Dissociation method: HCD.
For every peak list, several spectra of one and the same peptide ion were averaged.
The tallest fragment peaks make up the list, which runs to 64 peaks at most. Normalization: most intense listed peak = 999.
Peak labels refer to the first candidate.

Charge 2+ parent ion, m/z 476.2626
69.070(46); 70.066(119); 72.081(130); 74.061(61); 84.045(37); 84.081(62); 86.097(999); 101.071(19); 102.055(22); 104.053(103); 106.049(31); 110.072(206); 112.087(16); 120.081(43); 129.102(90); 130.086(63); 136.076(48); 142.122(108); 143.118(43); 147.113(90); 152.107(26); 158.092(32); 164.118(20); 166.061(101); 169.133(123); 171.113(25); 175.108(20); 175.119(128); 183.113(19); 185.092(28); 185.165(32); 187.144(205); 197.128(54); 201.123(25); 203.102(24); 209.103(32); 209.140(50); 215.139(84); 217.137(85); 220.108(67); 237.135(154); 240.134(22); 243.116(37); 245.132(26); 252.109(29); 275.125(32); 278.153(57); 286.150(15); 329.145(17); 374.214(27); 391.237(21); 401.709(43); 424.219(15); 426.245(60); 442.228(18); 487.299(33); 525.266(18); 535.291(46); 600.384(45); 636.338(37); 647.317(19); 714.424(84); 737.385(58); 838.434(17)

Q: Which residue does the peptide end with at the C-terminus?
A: Lysine, written K.

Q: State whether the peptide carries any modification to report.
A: Nope.

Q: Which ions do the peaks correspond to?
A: 86.097 immonium L/I, 187.144 a2, 104.053 immonium M, 129.102 y1-18, 147.113 y1, 217.137 internal-LM-28, 215.139 b2, 130.086 y1-17, 84.081 immonium K-17, 74.061 immonium T, 737.385 y7, 278.153 y2, 197.128 b2-18, 535.291 y5, 636.338 y6, 185.092 internal-TT-18, 374.214 y3-17, 245.132 internal-LM, 201.123 internal-SL, 203.102 internal-TT, 391.237 y3, 175.108 internal-TT-28, 183.113 internal-SL-18, 838.434 y8

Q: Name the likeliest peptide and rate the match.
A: ITTTGSLMK, probability 99%

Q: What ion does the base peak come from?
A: The identity of the m/z 86.097 peak is immonium L/I: the immonium ion of leucine or isoleucine.

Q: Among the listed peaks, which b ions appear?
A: b2.